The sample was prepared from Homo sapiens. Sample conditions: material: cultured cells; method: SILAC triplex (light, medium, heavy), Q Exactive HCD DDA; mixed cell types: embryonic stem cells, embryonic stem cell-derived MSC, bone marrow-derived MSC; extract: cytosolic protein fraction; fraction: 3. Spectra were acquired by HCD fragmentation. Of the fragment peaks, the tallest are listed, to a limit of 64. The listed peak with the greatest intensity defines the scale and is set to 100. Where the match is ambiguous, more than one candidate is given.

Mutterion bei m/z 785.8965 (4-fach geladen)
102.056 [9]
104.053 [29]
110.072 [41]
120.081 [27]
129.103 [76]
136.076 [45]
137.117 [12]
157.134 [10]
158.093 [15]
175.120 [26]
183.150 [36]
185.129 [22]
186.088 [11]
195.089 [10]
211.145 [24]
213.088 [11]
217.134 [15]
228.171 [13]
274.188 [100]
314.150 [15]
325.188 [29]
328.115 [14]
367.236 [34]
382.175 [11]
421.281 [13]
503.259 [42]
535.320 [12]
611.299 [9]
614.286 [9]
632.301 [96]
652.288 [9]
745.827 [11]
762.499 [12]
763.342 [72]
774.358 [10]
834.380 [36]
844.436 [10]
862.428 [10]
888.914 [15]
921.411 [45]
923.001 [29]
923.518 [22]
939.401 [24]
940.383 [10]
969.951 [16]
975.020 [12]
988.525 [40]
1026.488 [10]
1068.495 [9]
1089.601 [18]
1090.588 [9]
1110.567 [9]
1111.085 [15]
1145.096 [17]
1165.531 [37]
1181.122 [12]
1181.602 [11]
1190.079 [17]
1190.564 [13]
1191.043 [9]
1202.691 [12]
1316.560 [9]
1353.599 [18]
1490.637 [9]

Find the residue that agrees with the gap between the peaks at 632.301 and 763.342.
The gap equals 131.041 and corresponds to methionine (M), which has a residue mass of 131.040.

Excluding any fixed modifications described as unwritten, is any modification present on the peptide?
None.

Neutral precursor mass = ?
3139.557 Da, obtained as 4 × (m/z − 1.00728).

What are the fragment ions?
175.120 = y1+, 274.188 = y2+, 503.259 = y4+, 632.301 = y5+, 763.342 = y6+, 382.175 = y6++, 834.380 = y7+, 921.411 = y8+, 1068.495 = y9+, 1165.531 = y10+, 1353.599 = y12+, 1490.637 = y13+, 745.827 = y13++, 969.951 = y17++, 1026.488 = y18++, 228.171 = b2+, 762.499 = b7+, 1089.601 = b10+, 1202.691 = b11+, 923.001 = b17++, 988.525 = b18++, 158.093 = y1-NH3+, 614.286 = y5-H2O+, 211.145 = b2-NH3+, 421.281 = b4-NH3+, 1145.096 = b21-H2O++, 195.089 = HG internal, 213.088 = PD internal, 325.188 = PIN internal, 328.115 = PDD internal, 102.056 = imm E, 104.053 = imm M, 110.072 = imm H, 120.081 = imm F, 136.076 = imm Y

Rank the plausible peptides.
{"VKPLPINPDDLYVSVHGMPFSAMENDVR": 0.98}

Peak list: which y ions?
y1, y2, y4, y5, y6, y7, y8, y9, y10, y12, y13, y17 and y18.